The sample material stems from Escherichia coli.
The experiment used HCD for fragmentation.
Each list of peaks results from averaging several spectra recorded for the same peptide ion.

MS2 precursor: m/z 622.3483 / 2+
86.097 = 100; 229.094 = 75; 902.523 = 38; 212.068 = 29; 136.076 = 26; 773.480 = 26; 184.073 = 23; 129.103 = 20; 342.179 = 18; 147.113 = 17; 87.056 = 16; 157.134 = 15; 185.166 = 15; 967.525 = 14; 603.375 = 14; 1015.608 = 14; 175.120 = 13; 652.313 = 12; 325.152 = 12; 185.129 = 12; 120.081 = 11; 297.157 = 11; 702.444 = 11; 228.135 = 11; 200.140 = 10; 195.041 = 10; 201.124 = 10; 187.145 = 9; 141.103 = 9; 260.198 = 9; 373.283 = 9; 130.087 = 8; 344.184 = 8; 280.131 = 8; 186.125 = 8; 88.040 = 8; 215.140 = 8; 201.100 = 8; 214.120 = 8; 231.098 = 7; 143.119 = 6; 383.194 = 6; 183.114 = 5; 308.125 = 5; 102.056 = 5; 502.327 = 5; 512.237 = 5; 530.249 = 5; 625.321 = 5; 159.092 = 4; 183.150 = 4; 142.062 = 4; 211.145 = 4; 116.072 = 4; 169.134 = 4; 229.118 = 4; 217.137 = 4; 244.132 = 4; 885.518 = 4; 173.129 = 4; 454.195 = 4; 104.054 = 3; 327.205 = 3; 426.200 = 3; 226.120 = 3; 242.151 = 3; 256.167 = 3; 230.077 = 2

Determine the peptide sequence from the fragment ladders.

Precursor m/z 622.3483 at 2+ works out to 1242.682 Da neutral mass.

y fragments, read from the C-terminus, starting with one water and one proton (19.018):
y1 147.113: +128.095 = K
y2 260.198: +113.085 = L/I
y3 373.283: +113.085 = L/I
y4 502.327: +129.044 = E
y5 603.375: +101.048 = T
y6 702.444: +99.069 = V
y7 773.480: +71.036 = A
y8 902.523: +129.043 = E
y9 1015.608: +113.085 = L/I
Last y ion to MH+: 228.08 = possibly M + P, or N + N

For the b series, read from the N-terminus and start from a proton (1.007):
b2 229.094: +228.087 = possibly M + P, or N + N
b3 342.179: +113.085 = L/I

Sequence with mass gaps: (228.087 Da)LEAVTELLK. L = Leu or Ile.

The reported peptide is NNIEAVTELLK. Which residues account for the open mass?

The gap of 228.087 is NN, calculated 228.086.
The whole peptide comes to 1242.682 Da, against 1242.682 measured.

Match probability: 99%
Identified fragments: imm L/I at 86.097, a1+ at 87.056, imm E at 102.056, y1-H2O+ at 129.103, y1-NH3+ at 130.087, y1+ at 147.113, internal-VT-CO at 173.129, internal-VT-H2O at 183.114, internal-NI-CO at 200.140, a2+ at 201.100, internal-VT at 201.124, b2-NH3+ at 212.068, internal-NI at 228.135, b2+ at 229.094, internal-TE at 231.098, y2+ at 260.198, b3-NH3+ at 325.152, b3+ at 342.179, internal-TEL at 344.184, y3+ at 373.283, b4-NH3+ at 454.195, y4+ at 502.327, y5+ at 603.375, y6+ at 702.444, y7+ at 773.480, y8+ at 902.523, y9+ at 1015.608